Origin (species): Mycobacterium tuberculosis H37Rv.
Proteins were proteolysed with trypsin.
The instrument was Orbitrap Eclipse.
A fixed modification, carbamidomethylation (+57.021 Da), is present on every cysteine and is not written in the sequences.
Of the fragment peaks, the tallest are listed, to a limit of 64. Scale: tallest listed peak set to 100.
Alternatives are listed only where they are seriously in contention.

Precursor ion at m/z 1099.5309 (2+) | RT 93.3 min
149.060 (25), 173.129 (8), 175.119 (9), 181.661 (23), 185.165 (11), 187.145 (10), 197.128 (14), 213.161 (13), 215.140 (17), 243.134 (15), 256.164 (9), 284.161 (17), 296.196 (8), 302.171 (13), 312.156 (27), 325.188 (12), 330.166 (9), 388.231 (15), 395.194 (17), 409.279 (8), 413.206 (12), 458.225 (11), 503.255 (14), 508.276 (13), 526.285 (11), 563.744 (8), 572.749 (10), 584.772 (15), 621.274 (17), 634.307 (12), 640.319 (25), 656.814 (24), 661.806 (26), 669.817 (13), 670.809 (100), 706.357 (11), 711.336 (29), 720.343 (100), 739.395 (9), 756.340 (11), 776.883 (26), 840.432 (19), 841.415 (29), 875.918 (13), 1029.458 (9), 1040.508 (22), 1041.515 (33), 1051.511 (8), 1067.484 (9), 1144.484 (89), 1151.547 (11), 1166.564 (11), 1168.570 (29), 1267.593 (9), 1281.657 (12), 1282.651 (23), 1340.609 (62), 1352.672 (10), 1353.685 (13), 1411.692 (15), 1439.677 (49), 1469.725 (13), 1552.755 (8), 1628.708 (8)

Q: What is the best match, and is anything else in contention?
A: AALDSLCDALQAETVHDNVR (99%)

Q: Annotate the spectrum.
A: 175.119 -> y1; 388.231 -> y3; 503.255 -> y4; 640.319 -> y5; 739.395 -> y6; 840.432 -> y7; 1040.508 -> y9; 1168.570 -> y10; 1281.657 -> y11; 1352.672 -> y12; 256.164 -> b3; 458.225 -> b5; 1151.547 -> y10-NH3; 1340.609 -> b13-H2O; 312.156 -> int ETV-H2O; 330.166 -> int ETV; 1353.685 -> y12 13C

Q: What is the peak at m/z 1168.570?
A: m/z 1168.570 is assigned as y10, that is, the last 10 residues (QAETVHDNVR), charge 1+.

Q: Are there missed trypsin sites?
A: Missed sites: 0.

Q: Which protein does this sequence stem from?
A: Uncharacterized oxidoreductase Rv1543 (Rv1543, P9WGS1), residues 212 to 231.